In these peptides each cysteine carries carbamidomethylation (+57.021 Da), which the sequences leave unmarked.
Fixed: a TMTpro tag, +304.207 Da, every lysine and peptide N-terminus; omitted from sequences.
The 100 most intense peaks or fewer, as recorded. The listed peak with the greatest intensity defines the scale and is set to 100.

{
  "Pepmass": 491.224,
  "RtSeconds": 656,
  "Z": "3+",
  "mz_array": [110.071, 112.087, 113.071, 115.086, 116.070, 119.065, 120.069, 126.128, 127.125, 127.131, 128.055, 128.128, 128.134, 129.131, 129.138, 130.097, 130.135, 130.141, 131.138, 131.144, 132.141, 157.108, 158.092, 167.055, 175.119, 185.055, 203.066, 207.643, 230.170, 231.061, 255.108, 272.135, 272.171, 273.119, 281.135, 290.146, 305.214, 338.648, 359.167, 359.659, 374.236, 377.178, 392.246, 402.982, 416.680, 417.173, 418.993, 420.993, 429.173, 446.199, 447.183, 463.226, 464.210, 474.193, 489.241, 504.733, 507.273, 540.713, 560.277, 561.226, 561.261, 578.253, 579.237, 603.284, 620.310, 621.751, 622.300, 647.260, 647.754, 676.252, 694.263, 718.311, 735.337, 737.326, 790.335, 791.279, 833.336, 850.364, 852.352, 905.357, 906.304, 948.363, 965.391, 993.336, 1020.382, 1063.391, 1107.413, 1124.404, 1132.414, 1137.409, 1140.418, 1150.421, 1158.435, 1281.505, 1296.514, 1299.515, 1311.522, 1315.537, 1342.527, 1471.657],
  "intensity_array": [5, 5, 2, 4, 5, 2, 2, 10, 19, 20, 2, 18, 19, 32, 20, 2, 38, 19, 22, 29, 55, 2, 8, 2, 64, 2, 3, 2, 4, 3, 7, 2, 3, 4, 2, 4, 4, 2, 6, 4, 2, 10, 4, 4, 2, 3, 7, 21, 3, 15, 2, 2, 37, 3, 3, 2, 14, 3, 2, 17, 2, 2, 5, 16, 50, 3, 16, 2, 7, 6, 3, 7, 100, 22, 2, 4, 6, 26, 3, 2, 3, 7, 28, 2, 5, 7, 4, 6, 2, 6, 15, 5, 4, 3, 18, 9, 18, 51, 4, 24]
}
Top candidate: SDDDDRSSDR [99%]
PTMs: only the fixed ones
Elemental formula: C49[13C]7H91N17[15N]2O27
Monoisotopic mass: 1470.6507 Da
Intensity explained: 73%
Bonds covered: 9 of 9
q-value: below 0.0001
Source protein: Nuclear cap-binding protein subunit 1 (Ncbp1, Q3UYV9)
Residues: 674-683
Fragment matches:
112.087 → imm(R-NH3)
126.128 → reporter ion
127.125 → reporter ion
127.131 → reporter ion
128.128 → reporter ion
128.134 → reporter ion
129.131 → reporter ion
129.138 → reporter ion
130.135 → reporter ion
130.141 → reporter ion
131.138 → reporter ion
131.144 → reporter ion
132.141 → reporter ion
157.108 → y1-H2O+
158.092 → y1-NH3+
175.119 → y1+
185.055 → internal SD-H2O
203.066 → internal SD
231.061 → internal DD
272.135 → y2-H2O+
273.119 → y2-NH3+
290.146 → y2+
305.214 → cleaved tag
359.167 → y3-H2O+
359.659 → y6-NH3++
377.178 → y3+
392.246 → b1+
416.680 → y7-H2O++
417.173 → y7-NH3++
446.199 → y4-H2O+
447.183 → y4-NH3+
464.210 → y4+
474.193 → y8-H2O++
504.733 → b6++
507.273 → b2+
540.713 → y9++
603.284 → y5-NH3+
620.310 → y5+
622.300 → b3+
718.311 → y6-NH3+
735.337 → y6+
737.326 → b4+
833.336 → y7-NH3+
850.364 → y7+
852.352 → b5+
948.363 → y8-NH3+
965.391 → y8+
1063.391 → y9-NH3+
1471.657 → prec+

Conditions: Organism of origin: Mus musculus. Experimental condition: material: chondrocytes; extract: total protein (unenriched); fraction: 09. The protease here was trypsin. The measurements were made on Orbitrap Fusion Lumos.